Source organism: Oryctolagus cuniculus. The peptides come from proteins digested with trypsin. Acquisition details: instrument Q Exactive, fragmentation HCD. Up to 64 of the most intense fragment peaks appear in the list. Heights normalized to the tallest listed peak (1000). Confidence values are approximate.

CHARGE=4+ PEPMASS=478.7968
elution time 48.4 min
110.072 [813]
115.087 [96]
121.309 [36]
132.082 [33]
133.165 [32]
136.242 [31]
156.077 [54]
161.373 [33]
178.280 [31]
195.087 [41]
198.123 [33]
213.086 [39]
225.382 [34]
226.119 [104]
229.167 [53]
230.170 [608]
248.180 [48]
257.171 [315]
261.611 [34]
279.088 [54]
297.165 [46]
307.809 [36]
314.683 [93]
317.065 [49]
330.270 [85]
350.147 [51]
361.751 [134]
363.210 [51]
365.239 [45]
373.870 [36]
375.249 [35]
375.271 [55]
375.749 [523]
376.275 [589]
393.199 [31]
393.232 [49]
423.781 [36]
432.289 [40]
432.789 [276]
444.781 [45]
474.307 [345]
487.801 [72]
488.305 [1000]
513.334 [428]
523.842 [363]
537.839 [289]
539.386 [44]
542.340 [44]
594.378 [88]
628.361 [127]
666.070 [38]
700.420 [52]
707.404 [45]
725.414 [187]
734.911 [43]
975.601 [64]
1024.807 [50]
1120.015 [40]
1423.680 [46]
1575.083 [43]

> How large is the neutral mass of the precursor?
(m/z − 1.00728) × 4 = 1911.158 Da.

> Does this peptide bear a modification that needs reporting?
Yes - a TMT 6/10/11-plex tag on the N-terminus, a TMT 6/10/11-plex tag on K2 and a TMT 6/10/11-plex tag on K10.

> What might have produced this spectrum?
  (+229.16)-YK(+229.16)PQVLPDHK(+229.16) (0.99)

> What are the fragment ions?
  376.275 y_1
  513.334 y_2
  257.171 y_2^2
  628.361 y_3
  314.683 y_3^2
  725.414 y_4
  363.210 y_4^2
  393.232 b_1
  375.749 b_2^2
  975.601 b_4
  488.305 b_4^2
  537.839 b_5^2
  594.378 b_6^2
  700.420 b_8^2
  707.404 y_4-H2O
  365.239 a_1
  198.123 int. PQ-CO
  213.086 int. PD
  226.119 int. PQ
  350.147 int. PDH
  110.072 Imm-H
  230.170 intact tag

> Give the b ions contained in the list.
b1, b2, b4, b5, b6 and b8.

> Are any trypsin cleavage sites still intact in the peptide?
None present.

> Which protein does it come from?
alpha-L-fucosidase (FUCA1, A0A5F9C906), residues 269 to 278.

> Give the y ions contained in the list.
y1, y2, y3 and y4.